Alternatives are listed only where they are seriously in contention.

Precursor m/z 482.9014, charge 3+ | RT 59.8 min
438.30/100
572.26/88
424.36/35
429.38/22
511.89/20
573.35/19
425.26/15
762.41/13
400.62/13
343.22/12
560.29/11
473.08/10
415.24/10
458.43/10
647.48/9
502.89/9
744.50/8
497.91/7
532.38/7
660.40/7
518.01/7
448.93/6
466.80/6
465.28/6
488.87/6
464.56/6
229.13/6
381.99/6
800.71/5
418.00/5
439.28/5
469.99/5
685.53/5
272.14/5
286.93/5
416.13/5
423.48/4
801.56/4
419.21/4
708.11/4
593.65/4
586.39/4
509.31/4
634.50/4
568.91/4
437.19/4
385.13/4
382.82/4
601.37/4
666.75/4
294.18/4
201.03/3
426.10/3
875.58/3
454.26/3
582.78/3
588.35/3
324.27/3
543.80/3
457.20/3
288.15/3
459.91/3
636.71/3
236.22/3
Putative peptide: DRFLDDLFDYK
Confidence: high
Modified residues: none
Elemental formula: C67H95N15O21
Precursor mass error: -0.2 ppm
Share of listed intensity explained: 60%
Bonds covered: 6 of 10
Order taken from the database: D1-R2, F3-L4, D9-K11
Peak labels: 272.14 b2, 324.27 b5(2+), 343.22 y5(2+), 400.62 y6(2+), 425.26 y3, 426.10 y3 13C, 429.38 b7-H2O(2+), 438.30 b7(2+), 458.43 y7(2+), 502.89 b8-H2O(2+), 511.89 b8(2+), 532.38 b4, 560.29 b9-H2O(2+), 572.26 y4, 573.35 y4 13C, 588.35 y9(2+), 647.48 b5, 762.41 b6, 875.58 b7

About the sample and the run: The sample was prepared from Trypanosoma brucei brucei TREU927. Proteins were digested with trypsin. Measurements were performed with LTQ Orbitrap Elite as the instrument. The fragment scans are low resolution (about ±0.5 m/z).